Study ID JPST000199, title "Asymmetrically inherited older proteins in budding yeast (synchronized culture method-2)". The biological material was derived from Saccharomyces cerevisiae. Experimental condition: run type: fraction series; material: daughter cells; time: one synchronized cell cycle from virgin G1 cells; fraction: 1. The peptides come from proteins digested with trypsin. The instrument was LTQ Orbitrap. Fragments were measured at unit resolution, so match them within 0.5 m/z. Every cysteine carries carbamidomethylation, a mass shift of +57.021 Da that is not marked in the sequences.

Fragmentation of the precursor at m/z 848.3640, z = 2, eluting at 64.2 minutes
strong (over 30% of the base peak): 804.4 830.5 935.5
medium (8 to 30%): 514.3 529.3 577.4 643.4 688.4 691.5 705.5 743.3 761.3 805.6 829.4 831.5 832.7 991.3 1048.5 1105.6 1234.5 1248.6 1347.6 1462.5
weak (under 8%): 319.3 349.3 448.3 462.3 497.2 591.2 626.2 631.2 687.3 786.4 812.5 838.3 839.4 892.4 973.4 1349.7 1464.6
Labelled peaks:
319.3 → a3
349.3 → y3
448.3 → y4
462.3 → b4
577.4 → y5
591.2 → b5
631.2 → b6-NH3
687.3 → y6-H2O
688.4 → y6-NH3
705.5 → y6
743.3 → b7-H2O
761.3 → b7
786.4 → y7-H2O
804.4 → y7
805.6 → y7+i
892.4 → b8
935.5 → y8
973.4 → b9-H2O
991.3 → b9
1048.5 → y9
1105.6 → y10
1234.5 → y11
1248.6 → b11
1347.6 → b12
1349.7 → y12
1462.5 → b13
1464.6 → y13
What it could be:
* CADDEGIMVQEVDSK | 99%
Mods: only the fixed ones
Precursor error: +0.4 ppm
Intensity explained: 73%
From protein: Ribosome biogenesis protein TSR1 (TSR1, Q07381)
Protein positions: 107-121
Organism: Saccharomyces cerevisiae
Measured neutral mass: 1694.713 Da